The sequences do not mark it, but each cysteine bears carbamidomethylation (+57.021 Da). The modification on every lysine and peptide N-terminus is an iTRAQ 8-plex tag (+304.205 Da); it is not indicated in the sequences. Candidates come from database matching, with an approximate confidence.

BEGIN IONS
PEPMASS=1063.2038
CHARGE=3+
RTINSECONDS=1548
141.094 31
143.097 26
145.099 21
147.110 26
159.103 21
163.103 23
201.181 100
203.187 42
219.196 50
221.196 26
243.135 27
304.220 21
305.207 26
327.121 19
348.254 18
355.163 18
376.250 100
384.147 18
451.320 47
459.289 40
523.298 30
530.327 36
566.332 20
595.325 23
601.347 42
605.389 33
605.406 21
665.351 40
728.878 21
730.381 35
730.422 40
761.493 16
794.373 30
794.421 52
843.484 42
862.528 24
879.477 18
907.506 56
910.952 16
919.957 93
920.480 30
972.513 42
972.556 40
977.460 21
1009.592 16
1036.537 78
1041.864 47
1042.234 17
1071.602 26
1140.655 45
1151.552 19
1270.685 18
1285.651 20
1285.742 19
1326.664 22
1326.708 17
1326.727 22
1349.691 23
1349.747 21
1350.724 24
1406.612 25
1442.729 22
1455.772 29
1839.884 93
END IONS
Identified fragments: y_1 +K = 451.320; y_3 +PG = 605.389; y_4 +R = 761.493; y_5 +T = 862.528; y_6 +F = 1009.592; y_7 +M = 1140.655; y_9 +GE = 1326.708; y_10 +E = 1455.772; y_14++ = 919.957; y_15++ +D = 977.460; b_1 +A = 376.250; b_4 +M[+15.9949]AA = 665.351; b_7 +EIE = 1036.537; b_10 +VVD = 1349.691; y_14-H2O++ = 910.952; b_2-CH4SO = 459.289; b_3-CH4SO = 530.327; b_6-CH4SO = 843.484; b_8-CH4SO = 1071.602; a_1 = 348.254; a_3 = 566.332; p-CH4SO+++ = 1041.864
Sequence: AM[+15.9949]AAEIEVVDGPNDEGEMFTRPGK
Probability correct: 0.99
Formula: C122[13C]14H219N35[15N]2O46S2 | Monoisotopic mass: 3186.5787 Da | Error: +3.4 ppm | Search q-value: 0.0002 | Observed mass: 3186.590 Da

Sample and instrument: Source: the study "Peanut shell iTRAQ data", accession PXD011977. Species of origin: Arachis hypogaea. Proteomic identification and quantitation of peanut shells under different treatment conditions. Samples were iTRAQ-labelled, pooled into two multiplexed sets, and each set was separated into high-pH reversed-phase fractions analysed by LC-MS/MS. Sample conditions: run type: fraction series; material: shell; extract: high-pH reversed-phase peptide fraction; itraq channels: mixed treatment conditions. Digestion enzyme: trypsin. The instrument in this experiment was TripleTOF 5600.